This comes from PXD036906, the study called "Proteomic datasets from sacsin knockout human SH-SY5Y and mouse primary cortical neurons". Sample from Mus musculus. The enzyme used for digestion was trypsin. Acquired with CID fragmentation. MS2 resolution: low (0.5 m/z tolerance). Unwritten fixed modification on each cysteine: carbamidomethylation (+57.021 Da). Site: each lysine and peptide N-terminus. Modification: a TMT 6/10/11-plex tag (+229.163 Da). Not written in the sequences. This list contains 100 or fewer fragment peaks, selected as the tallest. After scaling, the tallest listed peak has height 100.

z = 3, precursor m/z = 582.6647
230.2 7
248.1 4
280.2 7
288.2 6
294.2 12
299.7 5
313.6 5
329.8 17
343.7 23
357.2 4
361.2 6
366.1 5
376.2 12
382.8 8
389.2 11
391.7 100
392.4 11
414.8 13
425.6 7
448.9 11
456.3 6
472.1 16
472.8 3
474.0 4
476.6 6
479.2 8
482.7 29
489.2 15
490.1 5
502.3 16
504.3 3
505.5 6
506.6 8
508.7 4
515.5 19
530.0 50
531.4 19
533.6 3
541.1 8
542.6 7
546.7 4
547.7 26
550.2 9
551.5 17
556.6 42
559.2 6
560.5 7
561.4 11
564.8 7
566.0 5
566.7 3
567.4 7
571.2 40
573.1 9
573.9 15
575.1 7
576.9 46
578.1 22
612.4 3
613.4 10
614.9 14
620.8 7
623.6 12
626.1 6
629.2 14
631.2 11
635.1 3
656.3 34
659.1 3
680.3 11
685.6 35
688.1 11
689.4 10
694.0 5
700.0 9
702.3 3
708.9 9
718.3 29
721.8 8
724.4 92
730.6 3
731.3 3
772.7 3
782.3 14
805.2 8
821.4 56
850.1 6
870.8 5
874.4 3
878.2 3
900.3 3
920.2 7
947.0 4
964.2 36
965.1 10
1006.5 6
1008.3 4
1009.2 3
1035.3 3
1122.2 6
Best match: FCGQQNPPVIK
P(correct): 98%
Theoretical neutral mass: 1744.9700 Da
Bonds covered: 5 of 10
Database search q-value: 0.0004
Source protein: Neuropilin and tolloid-like protein 1 (Neto1, Q8R4I7)
Residues the ladder does not order: F1-Q5, P8-V9
Fragment annotation: y1 at 376.2, y2 at 489.2, y5 at 782.3, y5^2 at 391.7, y6^2 at 448.9, b6 at 964.2, b6^2 at 482.7, b7^2 at 531.4, b9^2 at 629.2, y2 M+1 at 490.1, b6 M+1 at 965.1